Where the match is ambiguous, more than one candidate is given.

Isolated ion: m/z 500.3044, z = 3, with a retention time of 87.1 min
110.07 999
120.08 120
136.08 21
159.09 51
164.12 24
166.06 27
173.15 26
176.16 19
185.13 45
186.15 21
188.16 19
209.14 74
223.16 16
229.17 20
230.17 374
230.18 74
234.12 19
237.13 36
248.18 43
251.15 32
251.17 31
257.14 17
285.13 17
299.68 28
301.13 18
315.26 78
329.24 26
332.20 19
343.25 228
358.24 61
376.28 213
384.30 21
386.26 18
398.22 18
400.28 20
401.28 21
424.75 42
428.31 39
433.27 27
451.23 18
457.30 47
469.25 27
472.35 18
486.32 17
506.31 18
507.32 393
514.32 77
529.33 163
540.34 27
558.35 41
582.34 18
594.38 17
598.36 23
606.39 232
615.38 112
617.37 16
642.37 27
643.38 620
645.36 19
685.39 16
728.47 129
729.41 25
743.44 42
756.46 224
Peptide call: [TMT6plex]-LWNLHVMK[TMT6plex]
Estimated probability: 0.99
Modified residues: a TMT 6/10/11-plex tag on the N-terminus and a TMT 6/10/11-plex tag on K8
Molecular formula: C65[13C]8H117N15[15N]2O14S
Monoisotopic mass: 1497.8896 Da
Share of listed intensity explained: 75%
Source protein: Polycomb protein SUZ12 (SUZ12, Q15022)
Location: 616-623
Species: Homo sapiens
Observed mass: 1497.891 Da
Order taken from the database: none
Ion assignments:
m/z 376.28: y1
m/z 507.32: y2
m/z 606.39: y3
m/z 743.44: y4
m/z 343.25: b1
m/z 529.33: b2
m/z 643.38: b3
m/z 756.46: b4
m/z 315.26: a1
m/z 615.38: a3
m/z 728.47: a4
m/z 209.14: HV-CO internal
m/z 223.16: LH-CO internal
m/z 237.13: HV internal
m/z 251.15: LH internal
m/z 301.13: WN internal
m/z 110.07: imm. H
m/z 159.09: imm. W
m/z 230.17: cleaved tag

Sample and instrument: Sample from Homo sapiens. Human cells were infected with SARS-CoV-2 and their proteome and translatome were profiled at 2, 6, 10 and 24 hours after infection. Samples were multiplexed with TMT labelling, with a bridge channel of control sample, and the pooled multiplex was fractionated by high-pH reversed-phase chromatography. Sample conditions: run type: fraction series; material: cells; fraction: 8. Peptides were generated by digestion with trypsin. Recorded with HCD fragmentation (instrument: Q Exactive HF).